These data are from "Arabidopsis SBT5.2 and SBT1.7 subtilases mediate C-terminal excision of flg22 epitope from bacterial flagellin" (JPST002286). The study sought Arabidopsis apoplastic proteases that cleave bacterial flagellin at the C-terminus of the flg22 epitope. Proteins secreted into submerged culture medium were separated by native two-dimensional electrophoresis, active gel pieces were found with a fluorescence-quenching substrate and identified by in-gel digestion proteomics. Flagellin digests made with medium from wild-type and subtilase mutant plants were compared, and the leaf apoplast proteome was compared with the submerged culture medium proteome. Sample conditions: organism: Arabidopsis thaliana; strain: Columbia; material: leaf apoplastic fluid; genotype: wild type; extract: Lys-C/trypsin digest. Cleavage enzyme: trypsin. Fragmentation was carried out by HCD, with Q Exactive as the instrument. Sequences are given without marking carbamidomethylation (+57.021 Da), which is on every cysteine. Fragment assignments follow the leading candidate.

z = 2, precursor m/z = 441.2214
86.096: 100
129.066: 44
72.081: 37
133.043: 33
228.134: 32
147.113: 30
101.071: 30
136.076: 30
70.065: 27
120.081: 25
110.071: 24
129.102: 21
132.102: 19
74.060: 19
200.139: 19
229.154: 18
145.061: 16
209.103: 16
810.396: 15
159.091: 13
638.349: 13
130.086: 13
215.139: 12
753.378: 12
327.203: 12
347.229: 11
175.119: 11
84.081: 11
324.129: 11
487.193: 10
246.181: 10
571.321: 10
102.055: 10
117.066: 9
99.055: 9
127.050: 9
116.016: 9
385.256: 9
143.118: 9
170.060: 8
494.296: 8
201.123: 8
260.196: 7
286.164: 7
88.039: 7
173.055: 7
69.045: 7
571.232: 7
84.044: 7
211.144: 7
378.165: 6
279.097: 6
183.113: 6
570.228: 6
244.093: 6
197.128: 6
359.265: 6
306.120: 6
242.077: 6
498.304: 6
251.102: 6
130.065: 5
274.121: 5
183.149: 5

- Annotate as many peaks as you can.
  147.113 = y1 +K | 260.196 = y2 +L | 347.229 = y3 +S | 494.296 = y4 +F | 638.349 = y6 +GS | 753.378 = y7 +D | 810.396 = y8 +G | 129.066 = b2 +AG | 244.093 = b3 +D | 129.102 = y1-H2O | 130.086 = y1-NH3 | 101.071 = a2 | 84.081 = imm. K-NH3 | 86.096 = imm. L/I | 88.039 = imm. D | 120.081 = imm. F

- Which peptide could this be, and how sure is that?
  AGDGSFSLK - 0.99

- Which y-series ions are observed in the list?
  y1, y2, y3, y4, y6, y7 and y8.